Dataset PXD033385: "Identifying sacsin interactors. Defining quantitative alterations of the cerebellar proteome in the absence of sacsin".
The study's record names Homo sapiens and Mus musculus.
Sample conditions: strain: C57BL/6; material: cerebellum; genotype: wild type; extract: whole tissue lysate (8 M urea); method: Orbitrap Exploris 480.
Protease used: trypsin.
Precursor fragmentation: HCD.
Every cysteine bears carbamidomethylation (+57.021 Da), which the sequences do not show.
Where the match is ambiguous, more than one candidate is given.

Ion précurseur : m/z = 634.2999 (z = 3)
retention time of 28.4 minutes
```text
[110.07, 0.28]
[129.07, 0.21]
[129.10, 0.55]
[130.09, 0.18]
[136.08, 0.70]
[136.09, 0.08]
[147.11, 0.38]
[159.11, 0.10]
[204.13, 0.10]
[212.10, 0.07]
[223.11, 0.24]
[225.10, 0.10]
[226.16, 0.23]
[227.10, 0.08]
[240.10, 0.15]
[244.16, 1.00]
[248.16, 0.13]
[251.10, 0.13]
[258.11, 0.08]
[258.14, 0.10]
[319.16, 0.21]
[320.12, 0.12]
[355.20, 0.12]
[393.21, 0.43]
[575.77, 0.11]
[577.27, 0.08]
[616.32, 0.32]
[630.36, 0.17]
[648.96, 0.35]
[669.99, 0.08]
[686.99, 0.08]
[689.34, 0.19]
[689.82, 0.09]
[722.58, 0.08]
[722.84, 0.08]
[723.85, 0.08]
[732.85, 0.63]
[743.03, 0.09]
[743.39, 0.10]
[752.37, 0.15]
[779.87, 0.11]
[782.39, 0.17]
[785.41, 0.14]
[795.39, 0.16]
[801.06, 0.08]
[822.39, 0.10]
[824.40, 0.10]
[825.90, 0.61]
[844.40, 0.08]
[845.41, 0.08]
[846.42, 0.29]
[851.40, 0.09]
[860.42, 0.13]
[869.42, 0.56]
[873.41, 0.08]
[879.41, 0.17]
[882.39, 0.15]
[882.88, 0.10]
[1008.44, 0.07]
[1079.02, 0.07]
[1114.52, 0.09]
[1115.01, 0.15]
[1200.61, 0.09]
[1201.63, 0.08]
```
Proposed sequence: YSSVSNIYSDHRYGPR (very likely, 90%)
Mods: none
Calculated mass: 1899.8864 Da
Precursor error: -4.5 ppm
Explained intensity: 37%
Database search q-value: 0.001
Measured neutral mass: 1899.878 Da
Order not shown by the fragments: N6-I7, Y8-D10, H11-R16
Interpreted peaks:
110.07,Imm-H
136.08,Imm-Y
223.11,a2
251.10,b2
320.12,b3-18
393.21,y6^2
575.77,y9^2
689.34,y11^2
723.85,y12-18^2
732.85,y12^2
782.39,y13^2
785.41,y6
825.90,y14^2
860.42,y15-18^2
869.42,y15^2